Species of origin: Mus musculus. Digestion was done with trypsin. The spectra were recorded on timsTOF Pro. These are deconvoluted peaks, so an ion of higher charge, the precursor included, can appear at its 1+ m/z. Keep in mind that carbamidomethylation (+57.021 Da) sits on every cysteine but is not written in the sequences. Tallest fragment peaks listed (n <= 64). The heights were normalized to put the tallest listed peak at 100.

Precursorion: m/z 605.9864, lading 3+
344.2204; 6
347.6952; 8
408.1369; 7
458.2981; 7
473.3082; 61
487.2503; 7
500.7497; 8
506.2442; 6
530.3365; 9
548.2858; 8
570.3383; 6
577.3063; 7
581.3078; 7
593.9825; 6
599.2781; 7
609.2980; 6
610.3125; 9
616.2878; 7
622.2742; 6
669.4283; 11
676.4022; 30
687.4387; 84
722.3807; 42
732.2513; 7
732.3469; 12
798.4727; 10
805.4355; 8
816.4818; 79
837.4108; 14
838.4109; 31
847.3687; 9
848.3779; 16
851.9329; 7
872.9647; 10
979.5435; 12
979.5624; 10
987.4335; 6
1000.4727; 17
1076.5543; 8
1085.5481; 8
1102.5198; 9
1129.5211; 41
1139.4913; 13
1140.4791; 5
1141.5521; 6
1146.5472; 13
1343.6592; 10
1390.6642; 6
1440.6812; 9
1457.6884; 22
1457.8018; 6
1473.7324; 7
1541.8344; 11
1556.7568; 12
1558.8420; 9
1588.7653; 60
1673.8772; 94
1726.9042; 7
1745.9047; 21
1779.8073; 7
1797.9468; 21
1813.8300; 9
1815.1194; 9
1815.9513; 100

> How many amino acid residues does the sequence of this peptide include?
Number of residues: 16.

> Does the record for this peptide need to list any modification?
Yep: hydroxyisobutyrylation on K11.

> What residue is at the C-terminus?
Lysine [K].

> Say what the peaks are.
473.3082 is y5; 687.4387 is y6; 344.2204 is y6++; 816.4818 is y7; 979.5435 is y8; 1457.8018 is y12; 1558.8420 is y13; 1673.8772 is y14; 872.9647 is y15++; 609.2980 is b6; 722.3807 is b7; 837.4108 is b8; 1000.4727 is b9; 1129.5211 is b10; 1343.6592 is b11; 1457.6884 is b13; 1556.7568 is b14; 798.4727 is y7-H2O; 1076.5543 is y9-H2O; 1541.8344 is y13-NH3; 1726.9042 is y15-H2O; 581.3078 is a6; 1815.9513 is parent; 408.1369 is int(DYE); 622.2742 is int(DYEK[+86.0368])

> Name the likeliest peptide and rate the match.
AADTHLIDYEK[+86.0368]GGVLK (confidence 90%)

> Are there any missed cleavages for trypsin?
The peptide contains none.

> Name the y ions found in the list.
y5, y6, y7, y8, y12, y13, y14 and y15.